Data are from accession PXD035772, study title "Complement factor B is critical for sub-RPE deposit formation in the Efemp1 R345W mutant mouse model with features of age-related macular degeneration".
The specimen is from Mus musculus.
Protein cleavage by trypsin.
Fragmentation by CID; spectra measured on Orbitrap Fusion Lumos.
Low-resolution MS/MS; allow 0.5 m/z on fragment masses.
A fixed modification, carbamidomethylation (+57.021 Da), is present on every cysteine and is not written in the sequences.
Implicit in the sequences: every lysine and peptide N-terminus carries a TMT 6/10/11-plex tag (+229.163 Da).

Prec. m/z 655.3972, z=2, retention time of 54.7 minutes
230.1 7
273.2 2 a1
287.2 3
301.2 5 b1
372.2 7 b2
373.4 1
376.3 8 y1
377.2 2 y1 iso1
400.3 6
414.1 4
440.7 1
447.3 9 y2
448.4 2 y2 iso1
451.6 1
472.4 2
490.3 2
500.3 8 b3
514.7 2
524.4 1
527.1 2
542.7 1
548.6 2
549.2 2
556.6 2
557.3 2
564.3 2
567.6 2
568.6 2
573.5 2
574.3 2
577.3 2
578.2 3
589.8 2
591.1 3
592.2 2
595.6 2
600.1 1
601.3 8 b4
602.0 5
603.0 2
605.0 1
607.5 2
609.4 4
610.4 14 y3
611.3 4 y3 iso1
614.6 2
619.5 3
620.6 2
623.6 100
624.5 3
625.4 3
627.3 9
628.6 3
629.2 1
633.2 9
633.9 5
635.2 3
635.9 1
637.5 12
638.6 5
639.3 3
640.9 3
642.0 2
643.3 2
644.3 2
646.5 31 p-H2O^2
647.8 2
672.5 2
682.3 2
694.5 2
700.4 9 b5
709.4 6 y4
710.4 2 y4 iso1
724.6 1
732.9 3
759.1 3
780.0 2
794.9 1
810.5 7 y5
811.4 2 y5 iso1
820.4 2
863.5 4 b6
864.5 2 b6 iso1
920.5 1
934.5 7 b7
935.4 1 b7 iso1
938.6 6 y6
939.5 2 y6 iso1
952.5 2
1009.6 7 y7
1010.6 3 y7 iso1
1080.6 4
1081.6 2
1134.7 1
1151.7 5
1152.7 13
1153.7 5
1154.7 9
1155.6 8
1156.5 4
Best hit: AAQTVYAK - 0.99
Calculated mass: 1308.7807 Da
Explained intensity: 33%
Backbone bonds with an ion: 7 of 7
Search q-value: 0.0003
Precursor neutral mass: 1308.780 Da
Order taken from the database: none